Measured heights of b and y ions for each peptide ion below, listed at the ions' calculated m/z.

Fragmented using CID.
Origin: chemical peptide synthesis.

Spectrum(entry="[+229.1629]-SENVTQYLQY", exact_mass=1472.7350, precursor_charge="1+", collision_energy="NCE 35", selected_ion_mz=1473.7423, mzs=np.array([446.245, 560.288, 659.356, 760.404, 888.462, 1051.526, 1164.610, 1292.668]), intensities=np.array([3, 12, 20, 17, 55, 88, 90, 100]), assignment=["b2", "b3", "b4", "b5", "b6", "b7", "b8", "b9"])

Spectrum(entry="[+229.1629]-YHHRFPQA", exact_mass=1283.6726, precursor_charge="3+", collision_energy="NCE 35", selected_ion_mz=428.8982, mzs=np.array([265.650, 309.672, 315.166, 334.179, 378.201, 393.234, 412.230, 446.730, 462.235, 485.764, 530.292, 534.290, 598.320, 618.336, 755.395]), intensities=np.array([6, 3, 19, 23, 97, 35, 100, 13, 19, 35, 64, 19, 90, 19, 3]), assignment=["b2²⁺", "y5²⁺", "y3", "b3²⁺", "y6²⁺", "b1", "b4²⁺", "y7²⁺", "y4", "b5²⁺", "b2", "b6²⁺", "b7²⁺", "y5", "y6"])

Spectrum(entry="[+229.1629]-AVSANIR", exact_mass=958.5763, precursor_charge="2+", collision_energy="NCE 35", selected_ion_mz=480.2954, mzs=np.array([175.119, 237.145, 288.203, 301.207, 400.276, 402.246, 473.283, 487.308, 558.345, 560.315, 659.383, 672.388, 785.472]), intensities=np.array([28, 1, 10, 21, 24, 6, 7, 14, 22, 22, 34, 100, 38]), assignment=["y1", "y4²⁺", "y2", "b1", "b2", "y3", "y4", "b3", "b4", "y5", "y6", "b5", "b6"])

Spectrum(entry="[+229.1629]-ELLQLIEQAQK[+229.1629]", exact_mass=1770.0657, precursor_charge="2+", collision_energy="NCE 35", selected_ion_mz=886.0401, mzs=np.array([359.213, 376.276, 472.297, 473.282, 504.334, 575.371, 585.381, 703.430, 713.440, 826.524, 832.473, 939.608, 945.557, 1058.641, 1068.650, 1186.699, 1196.709, 1267.746, 1299.783, 1395.804, 1412.867]), intensities=np.array([38, 28, 52, 8, 25, 39, 58, 43, 100, 88, 80, 75, 85, 69, 55, 47, 32, 24, 36, 18, 23]), assignment=["b1", "y1", "b2", "y6²⁺", "y2", "y3", "b3", "y4", "b4", "b5", "y5", "b6", "y6", "y7", "b7", "y8", "b8", "b9", "y9", "b10", "y10"])

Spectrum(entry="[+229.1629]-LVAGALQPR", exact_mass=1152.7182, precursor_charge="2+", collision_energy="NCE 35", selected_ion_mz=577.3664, mzs=np.array([175.119, 272.172, 343.254, 400.230, 442.323, 513.360, 570.381, 584.352, 641.418, 712.410, 754.502, 811.478, 882.561, 979.614]), intensities=np.array([3, 14, 49, 3, 41, 28, 12, 3, 85, 77, 35, 100, 67, 3]), assignment=["y1", "y2", "b1", "y3", "b2", "b3", "b4", "y5", "b5", "y7", "b6", "y8", "b7", "b8"])

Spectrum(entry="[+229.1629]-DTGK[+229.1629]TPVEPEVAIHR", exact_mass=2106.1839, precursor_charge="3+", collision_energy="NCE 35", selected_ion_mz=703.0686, mzs=np.array([248.653, 312.178, 345.197, 411.235, 425.262, 430.766, 446.245, 475.756, 481.290, 496.299, 503.266, 525.291, 529.816, 573.817, 579.350, 595.367, 643.871, 692.398, 724.410, 756.919, 802.970, 806.453, 821.463, 831.480, 841.972, 860.524, 882.004, 898.514, 950.505, 961.572, 967.043, 1049.574, 1146.627, 1157.693, 1247.674, 1286.736, 1796.021]), intensities=np.array([3, 2, 10, 3, 2, 8, 3, 2, 22, 6, 4, 2, 3, 8, 19, 17, 100, 7, 2, 26, 3, 9, 56, 12, 45, 5, 16, 15, 14, 3, 16, 2, 15, 3, 4, 3, 2]), assignment=["y4²⁺", "y2", "b1", "y7²⁺", "y3", "b4²⁺", "b2", "y8²⁺", "b5²⁺", "y4", "b3", "y9²⁺", "b6²⁺", "y10²⁺", "b7²⁺", "y5", "b8²⁺", "b9²⁺", "y6", "b10²⁺", "y12²⁺", "b11²⁺", "y7", "y13²⁺", "b12²⁺", "b4", "y14²⁺", "b13²⁺", "y8", "b5", "b14²⁺", "y9", "y10", "b7", "y11", "b8", "b13"])

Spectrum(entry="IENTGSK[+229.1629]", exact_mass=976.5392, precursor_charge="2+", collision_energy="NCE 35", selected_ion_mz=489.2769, mzs=np.array([243.134, 357.177, 368.214, 376.276, 432.735, 458.225, 463.308, 515.246, 520.329, 602.278, 621.377, 735.420, 864.462]), intensities=np.array([15, 10, 31, 27, 10, 100, 34, 10, 56, 6, 18, 34, 2]), assignment=["b2", "b3", "y5²⁺", "y1", "y6²⁺", "b4", "y2", "b5", "y3", "b6", "y4", "y5", "y6"])

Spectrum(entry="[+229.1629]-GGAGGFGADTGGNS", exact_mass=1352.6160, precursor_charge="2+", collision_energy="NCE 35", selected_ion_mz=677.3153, mzs=np.array([220.093, 277.114, 287.192, 334.136, 344.213, 415.250, 435.183, 472.272, 529.293, 550.210, 621.247, 733.383, 804.420, 825.337, 882.359, 919.447, 939.380, 1020.495, 1077.516, 1134.538]), intensities=np.array([11, 6, 6, 26, 11, 46, 54, 29, 71, 69, 29, 34, 100, 11, 6, 71, 29, 37, 14, 20]), assignment=["y2", "y3", "b1", "y4", "b2", "b3", "y5", "b4", "b5", "y6", "y7", "b7", "b8", "y9", "y10", "b9", "y11", "b10", "b11", "b12"])

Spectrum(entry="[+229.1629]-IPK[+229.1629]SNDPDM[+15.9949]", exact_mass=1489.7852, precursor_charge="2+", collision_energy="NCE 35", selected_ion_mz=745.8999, mzs=np.array([343.254, 378.133, 557.337, 574.776, 663.377, 1113.667, 1148.546]), intensities=np.array([8, 4, 100, 2, 29, 8, 9]), assignment=["b1", "y3", "b6²⁺", "y8²⁺", "b8²⁺", "b6", "y8"])

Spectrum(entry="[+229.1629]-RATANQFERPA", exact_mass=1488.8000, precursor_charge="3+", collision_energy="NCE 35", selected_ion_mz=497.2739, mzs=np.array([187.108, 229.158, 279.682, 343.209, 372.222, 436.251, 457.308, 472.251, 509.785, 552.775, 574.307, 619.320, 629.393, 652.357, 747.378, 861.421, 932.458]), intensities=np.array([28, 8, 8, 32, 16, 56, 4, 60, 40, 4, 100, 60, 36, 28, 20, 8, 8]), assignment=["y2", "b2²⁺", "b3²⁺", "y3", "b5²⁺", "b6²⁺", "b2", "y4", "b7²⁺", "y10²⁺", "b8²⁺", "y5", "b4", "b9²⁺", "y6", "y7", "y8"])

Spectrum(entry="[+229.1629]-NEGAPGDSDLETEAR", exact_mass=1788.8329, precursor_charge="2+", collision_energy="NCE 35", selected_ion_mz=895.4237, mzs=np.array([344.213, 375.199, 473.256, 476.246, 530.277, 601.314, 605.289, 659.299, 698.367, 718.373, 755.389, 833.400, 870.415, 920.432, 957.448, 1035.459, 1072.474, 1092.480, 1185.558, 1189.533, 1260.570, 1314.601, 1317.592, 1415.649, 1446.634, 1544.691, 1615.729]), intensities=np.array([12, 2, 26, 17, 30, 73, 3, 1, 4, 86, 3, 7, 96, 100, 4, 3, 70, 4, 7, 80, 7, 16, 40, 2, 7, 11, 9]), assignment=["b1", "y3", "b2", "y4", "b3", "b4", "y5", "y13²⁺", "b5", "y6", "b6", "y7", "b7", "y8", "b8", "y9", "b9", "y10", "b10", "y11", "y12", "b11", "y13", "b12", "y14", "b13", "b14"])